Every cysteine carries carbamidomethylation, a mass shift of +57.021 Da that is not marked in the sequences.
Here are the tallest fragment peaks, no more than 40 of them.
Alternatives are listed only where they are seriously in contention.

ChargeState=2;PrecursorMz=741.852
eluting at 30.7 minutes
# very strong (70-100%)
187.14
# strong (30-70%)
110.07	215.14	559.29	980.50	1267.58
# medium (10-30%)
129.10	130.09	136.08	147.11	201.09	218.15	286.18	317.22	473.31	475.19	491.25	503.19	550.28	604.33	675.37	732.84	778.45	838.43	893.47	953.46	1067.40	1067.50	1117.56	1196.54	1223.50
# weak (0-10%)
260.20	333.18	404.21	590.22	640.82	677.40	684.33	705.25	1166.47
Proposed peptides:
* DSYHSDTGFGVGIK - strong
PTMs: none | Formula: C65H95N17O23 | Monoisotopic mass: 1481.6787 Da | Order not fixed by the main ion series: G8-F9
Labelled peaks: 980.50 [y10] | 559.29 [y11^2+] | 110.07 [immonium H] | 136.08 [immonium Y] | 147.11 [y1] | 317.22 [y3] | 732.84 [prec-18^2+] | 893.47 [y9] | 1223.50 [b12] | 503.19 [b4] | 1117.56 [y11] | 475.19 [a4] | 550.28 [y11-18^2+] | 778.45 [y8] | 1067.40 [b10] | 129.10 [y1-18] | 473.31 [y5] | 130.09 [y1-17] | 1166.47 [b11] | 640.82 [y12^2+] | 590.22 [b5] | 677.40 [y7] | 705.25 [b6] | 684.33 [y13^2+] | 260.20 [y2]

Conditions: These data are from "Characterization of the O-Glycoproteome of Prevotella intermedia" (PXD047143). The sample was prepared from Prevotella intermedia ATCC 25611 = DSM 20706. enzyme=trypsin. Acquisition instrument: Orbitrap Fusion Lumos.